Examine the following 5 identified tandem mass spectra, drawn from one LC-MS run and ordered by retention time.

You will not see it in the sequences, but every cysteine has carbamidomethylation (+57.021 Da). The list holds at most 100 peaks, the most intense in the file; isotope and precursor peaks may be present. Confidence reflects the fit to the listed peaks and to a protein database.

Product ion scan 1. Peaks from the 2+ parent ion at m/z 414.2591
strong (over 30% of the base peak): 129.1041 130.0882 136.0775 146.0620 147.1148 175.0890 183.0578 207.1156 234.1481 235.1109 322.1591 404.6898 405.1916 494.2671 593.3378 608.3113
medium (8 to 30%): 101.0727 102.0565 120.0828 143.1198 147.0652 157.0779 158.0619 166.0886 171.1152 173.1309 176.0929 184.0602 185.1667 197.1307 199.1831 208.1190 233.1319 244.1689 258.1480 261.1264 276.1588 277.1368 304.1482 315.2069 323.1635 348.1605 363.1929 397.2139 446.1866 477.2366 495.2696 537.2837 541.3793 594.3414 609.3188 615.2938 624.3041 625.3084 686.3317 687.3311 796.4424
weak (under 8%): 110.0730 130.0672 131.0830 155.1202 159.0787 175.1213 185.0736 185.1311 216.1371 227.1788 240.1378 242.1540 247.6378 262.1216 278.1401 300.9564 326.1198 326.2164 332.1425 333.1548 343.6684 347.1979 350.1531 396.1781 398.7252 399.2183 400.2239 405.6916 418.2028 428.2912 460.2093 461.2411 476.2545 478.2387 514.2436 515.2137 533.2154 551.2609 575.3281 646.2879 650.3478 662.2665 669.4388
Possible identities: {"ASQLIAPK": "90%"}
Modifications: none | Organism: Carnobacterium divergens | Order not fixed by the main ion series: A1-S2
Matched peaks: 101.07 immonium Q; 129.10 y1-H2O; 130.09 y1-NH3; 131.08 a2; 147.11 y1; 159.08 b2; 244.17 y2; 315.21 y3; 428.29 y4; 541.38 y5; 669.44 y6

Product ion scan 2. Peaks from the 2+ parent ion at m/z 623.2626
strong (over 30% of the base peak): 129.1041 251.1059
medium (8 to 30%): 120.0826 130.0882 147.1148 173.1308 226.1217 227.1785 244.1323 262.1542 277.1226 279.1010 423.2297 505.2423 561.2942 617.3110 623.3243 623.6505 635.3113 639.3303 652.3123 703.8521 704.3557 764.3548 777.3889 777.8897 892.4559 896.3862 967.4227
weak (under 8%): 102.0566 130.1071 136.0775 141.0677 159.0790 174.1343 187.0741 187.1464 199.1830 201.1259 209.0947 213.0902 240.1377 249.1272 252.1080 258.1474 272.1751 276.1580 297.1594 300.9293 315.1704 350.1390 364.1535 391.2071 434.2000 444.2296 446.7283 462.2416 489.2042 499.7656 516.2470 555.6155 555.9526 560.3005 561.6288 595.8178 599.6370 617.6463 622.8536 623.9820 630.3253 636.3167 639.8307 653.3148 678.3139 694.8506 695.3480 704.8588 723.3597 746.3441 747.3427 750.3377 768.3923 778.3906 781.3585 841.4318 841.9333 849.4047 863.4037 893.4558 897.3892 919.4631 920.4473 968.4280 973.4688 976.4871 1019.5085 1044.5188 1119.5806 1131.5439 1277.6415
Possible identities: {"DYADEFAGDSR": "99%"}
Modifications: none | Order not fixed by the main ion series: D1-Y2, G8-D9, S10-R11
Matched peaks: 102.06 immonium E; 120.08 immonium F; 136.08 immonium Y; 251.11 a2; 252.11 a2 13C; 262.15 y2; 279.10 b2; 350.14 b3; 434.20 y4; 505.24 y5; 652.31 y6; 653.31 y6 13C; 781.36 y7; 896.39 y8; 897.39 y8 13C; 967.42 y9; 968.43 y9 13C
Further peaks fit a co-eluting peptide: ADKFESAGGIKEPDFEK, charge 3, m/z 623.32; its peaks: 147.11 y1; 187.07 b2; 276.16 y2; 315.17 b3; 423.23 y3; 462.24 b4; 635.31 y5; 678.31 b6; 764.35 y6; 863.40 b9; 892.46 y7; 976.49 b10; 1119.58 y10

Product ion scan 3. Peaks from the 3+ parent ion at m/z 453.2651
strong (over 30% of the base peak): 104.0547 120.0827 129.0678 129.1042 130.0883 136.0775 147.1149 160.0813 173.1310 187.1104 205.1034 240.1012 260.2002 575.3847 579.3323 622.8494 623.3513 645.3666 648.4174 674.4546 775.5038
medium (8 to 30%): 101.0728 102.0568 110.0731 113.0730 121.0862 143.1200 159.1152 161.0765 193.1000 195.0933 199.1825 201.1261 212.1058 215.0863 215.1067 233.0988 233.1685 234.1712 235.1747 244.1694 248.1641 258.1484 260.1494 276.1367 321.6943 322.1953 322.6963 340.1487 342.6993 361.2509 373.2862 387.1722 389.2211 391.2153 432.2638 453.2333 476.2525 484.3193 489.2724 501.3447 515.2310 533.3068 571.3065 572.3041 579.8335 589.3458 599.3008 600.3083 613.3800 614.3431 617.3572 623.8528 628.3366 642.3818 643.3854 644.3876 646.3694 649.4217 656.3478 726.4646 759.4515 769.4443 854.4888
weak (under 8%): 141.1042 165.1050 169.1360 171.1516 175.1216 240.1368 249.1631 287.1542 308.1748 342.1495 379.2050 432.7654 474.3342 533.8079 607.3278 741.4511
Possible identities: {"LSFRPPALSGGQK": "99%"}
Modifications: none | Order not fixed by the main ion series: F3-R4, P5-A7, G10-Q12
Matched peaks: 101.07 immonium Q; 120.08 immonium F; 121.09 immonium F 13C; 129.10 y1-H2O; 130.09 y1-NH3; 147.11 y1; 173.13 a2; 201.13 b2; 258.15 y2-NH3; 389.22 y4; 391.22 SFR internal; 476.25 y5; 533.31 b11-H2O^2; 533.81 b11-H2O^2 13C; 579.33 y11^2; 579.83 y11^2 13C; 622.85 y12^2; 623.35 y12^2 13C; 623.85 y12^2 13C2; 741.45 a7; 769.44 b7; 854.49 y9

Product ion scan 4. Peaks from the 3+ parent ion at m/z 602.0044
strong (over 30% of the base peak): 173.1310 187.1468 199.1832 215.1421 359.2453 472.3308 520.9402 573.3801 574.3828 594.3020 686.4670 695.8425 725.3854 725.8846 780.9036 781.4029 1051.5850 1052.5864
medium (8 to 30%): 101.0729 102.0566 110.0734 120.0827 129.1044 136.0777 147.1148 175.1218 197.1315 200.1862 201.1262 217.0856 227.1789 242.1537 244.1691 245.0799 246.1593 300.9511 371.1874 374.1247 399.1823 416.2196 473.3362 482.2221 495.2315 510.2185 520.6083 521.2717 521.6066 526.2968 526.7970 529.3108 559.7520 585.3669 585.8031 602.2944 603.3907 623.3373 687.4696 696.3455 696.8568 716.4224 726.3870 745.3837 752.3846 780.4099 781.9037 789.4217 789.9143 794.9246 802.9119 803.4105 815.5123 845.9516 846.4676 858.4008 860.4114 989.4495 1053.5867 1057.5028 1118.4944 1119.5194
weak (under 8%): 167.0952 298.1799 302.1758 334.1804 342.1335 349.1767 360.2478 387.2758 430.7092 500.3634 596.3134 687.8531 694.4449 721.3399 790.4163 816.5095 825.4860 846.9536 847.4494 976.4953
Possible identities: {"LLQGFGHPEMGHILVR": "99%"}
Modifications: none | Organism: Carnobacterium divergens | Order not fixed by the main ion series: G4-F5, G6-H7, P8-E9, G11-H12, L14-V15
Matched peaks: 101.07 immonium Q; 102.06 immonium E; 110.07 immonium H; 120.08 immonium F; 175.12 y1; 199.18 a2; 200.19 a2 13C; 227.18 b2; 387.28 y3; 399.18 GFGH internal; 500.36 y4; 526.30 y9^2; 526.80 y9^2 13C; 623.34 y11^2; 694.44 y6; 725.39 y13^2; 725.88 y13^2 13C; 726.39 y13^2 13C2; 780.41 y14-H2O^2; 780.90 y14-NH3^2; 781.40 y14-NH3^2 13C; 781.90 y14-NH3^2 13C2; 789.42 y14^2; 825.49 y7; 845.95 y15^2; 1051.59 y9; 1052.59 y9 13C; 1053.59 y9 13C2
Further peaks fit a co-eluting peptide: TGKELSEDEELTILAR, charge 3, m/z 601.99; its peaks: 246.16 y2; 359.25 y3; 416.22 b4; 472.33 y4; 573.38 y5; 686.47 y6; 745.38 b7; 815.51 y7; 860.41 b8; 989.45 b9; 1118.49 b10

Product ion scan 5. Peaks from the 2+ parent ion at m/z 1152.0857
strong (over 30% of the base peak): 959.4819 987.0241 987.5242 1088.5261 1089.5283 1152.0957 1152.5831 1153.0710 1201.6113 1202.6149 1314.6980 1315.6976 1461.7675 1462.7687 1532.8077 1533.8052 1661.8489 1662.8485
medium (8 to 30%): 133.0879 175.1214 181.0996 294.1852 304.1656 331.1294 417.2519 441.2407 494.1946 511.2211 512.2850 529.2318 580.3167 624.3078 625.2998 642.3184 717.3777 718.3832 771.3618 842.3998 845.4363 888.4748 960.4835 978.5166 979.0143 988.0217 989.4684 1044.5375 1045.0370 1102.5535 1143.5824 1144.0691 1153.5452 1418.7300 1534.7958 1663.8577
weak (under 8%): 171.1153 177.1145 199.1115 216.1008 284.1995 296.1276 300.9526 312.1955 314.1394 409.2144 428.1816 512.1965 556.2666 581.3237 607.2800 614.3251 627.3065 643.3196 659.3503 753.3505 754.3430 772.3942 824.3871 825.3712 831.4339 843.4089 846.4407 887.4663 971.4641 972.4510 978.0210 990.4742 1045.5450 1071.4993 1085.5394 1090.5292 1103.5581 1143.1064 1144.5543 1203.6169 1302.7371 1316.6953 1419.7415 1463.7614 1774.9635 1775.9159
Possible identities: {"TNDPTIEAFLIENQHYIER": "99%"}
Modifications: none | Organism: Carnobacterium divergens | Order not fixed by the main ion series: T1-N2
Matched peaks: 171.12 PT-CO internal; 175.12 y1; 181.10 PT-H2O internal; 199.11 PT internal; 216.10 b2; 294.19 PTI-H2O internal; 296.13 DPT-H2O internal; 304.17 y2; 312.20 PTI internal; 314.14 DPT internal; 331.13 b3; 417.25 y3; 428.18 b4; 441.24 PTIE internal; 511.22 b5-H2O; 529.23 b5; 580.32 y4; 581.32 y4 13C; 614.33 a6; 624.31 b6-H2O; 642.32 b6; 643.32 b6 13C; 659.35 PTIEAF internal; 717.38 y5; 718.38 y5 13C; 753.35 b7-H2O; 771.36 b7; 824.39 b8-H2O; 825.37 b8-NH3; 831.43 y13^2; 842.40 b8; 843.41 b8 13C; 845.44 y6; 846.44 y6 13C; 959.48 y7; 960.48 y7 13C; 971.46 b9-H2O; 972.45 b9-NH3; 978.02 y16-H2O^2; 978.52 y16-NH3^2; 979.01 y16-NH3^2 13C; 987.02 y16^2; 987.52 y16^2 13C; 988.02 y16^2 13C2; 989.47 b9; 990.47 b9 13C; 1044.54 y17^2; 1045.04 y17^2 13C; 1045.55 y17^2 13C2; 1071.50 y8-NH3; 1085.54 b10-NH3; 1088.53 y8; 1089.53 y8 13C; 1090.53 y8 13C2; 1102.55 b10; 1103.56 b10 13C; 1201.61 y9; 1202.61 y9 13C; 1203.62 y9 13C2; 1314.70 y10; 1315.70 y10 13C; 1316.70 y10 13C2; 1461.77 y11; 1462.77 y11 13C; 1463.76 y11 13C2; 1532.81 y12; 1533.81 y12 13C; 1534.80 y12 13C2; 1661.85 y13; 1662.85 y13 13C; 1663.86 y13 13C2

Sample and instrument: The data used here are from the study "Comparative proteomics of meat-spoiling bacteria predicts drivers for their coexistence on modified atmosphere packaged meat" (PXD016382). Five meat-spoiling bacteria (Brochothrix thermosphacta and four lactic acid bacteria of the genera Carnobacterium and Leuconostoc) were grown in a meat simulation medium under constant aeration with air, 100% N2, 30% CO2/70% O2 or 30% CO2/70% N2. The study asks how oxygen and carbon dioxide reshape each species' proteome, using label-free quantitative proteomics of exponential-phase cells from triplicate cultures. Enzymatic digestion was performed using trypsin. MS/MS on Q Exactive HF-X, fragmentation by HCD.